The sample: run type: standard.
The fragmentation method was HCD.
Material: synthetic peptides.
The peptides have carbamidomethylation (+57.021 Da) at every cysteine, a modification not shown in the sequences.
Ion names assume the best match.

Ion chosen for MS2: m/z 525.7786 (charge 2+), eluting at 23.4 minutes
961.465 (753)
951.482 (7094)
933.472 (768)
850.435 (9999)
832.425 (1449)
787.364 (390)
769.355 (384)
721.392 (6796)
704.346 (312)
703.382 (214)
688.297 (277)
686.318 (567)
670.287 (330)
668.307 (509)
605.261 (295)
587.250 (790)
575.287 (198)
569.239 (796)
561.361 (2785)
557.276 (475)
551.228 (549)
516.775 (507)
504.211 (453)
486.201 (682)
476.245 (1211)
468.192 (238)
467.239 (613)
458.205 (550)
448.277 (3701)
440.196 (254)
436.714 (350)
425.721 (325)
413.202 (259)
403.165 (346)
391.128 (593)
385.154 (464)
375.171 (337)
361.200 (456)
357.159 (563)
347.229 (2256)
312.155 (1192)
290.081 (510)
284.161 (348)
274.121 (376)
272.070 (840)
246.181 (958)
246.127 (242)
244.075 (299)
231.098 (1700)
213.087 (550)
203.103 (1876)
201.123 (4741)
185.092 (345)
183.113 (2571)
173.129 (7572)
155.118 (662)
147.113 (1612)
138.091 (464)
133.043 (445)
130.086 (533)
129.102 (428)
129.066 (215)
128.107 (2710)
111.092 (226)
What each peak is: 147.113 y1 +K, 246.181 y2 +V, 347.229 y3 +T, 448.277 y4 +T, 561.361 y5 +L, 721.392 y6 +C, 361.200 y6^2, 850.435 y7 +E, 425.721 y7^2, 951.482 y8 +T, 476.245 y8^2, 201.123 b2 +VT, 129.102 y1-H2O, 130.086 y1-NH3, 703.382 y6-H2O, 832.425 y7-H2O, 933.472 y8-H2O, 467.239 y8-H2O^2, 183.113 b2-H2O, 312.155 b3-H2O, 686.318 b6-H2O, 787.364 b7-H2O, 173.129 a2, 516.775 precursor-H2O^2, 185.092 int(TT-H2O), 203.103 int(TT), 213.087 int(TE-H2O), 231.098 int(TE), 246.127 int(CL-CO), 272.070 int(EC-H2O), 274.121 int(CL), 290.081 int(EC), 357.159 int(CLT-H2O), 375.171 int(CLT), 385.154 int(ECL-H2O), 391.128 int(TEC), 403.165 int(ECL), 504.211 int(TECL), 133.043 immonium C(cam)
Likeliest peptide: VTECLTTVK, 99%
Modifications: only the fixed ones | Formula: C44H79N11O16S | Calculated mass: 1049.5427 Da | Precursor mass error: -0.0 ppm | Intensity explained: 84% | Bond coverage: 8 of 8 | Stretches of unproven order: none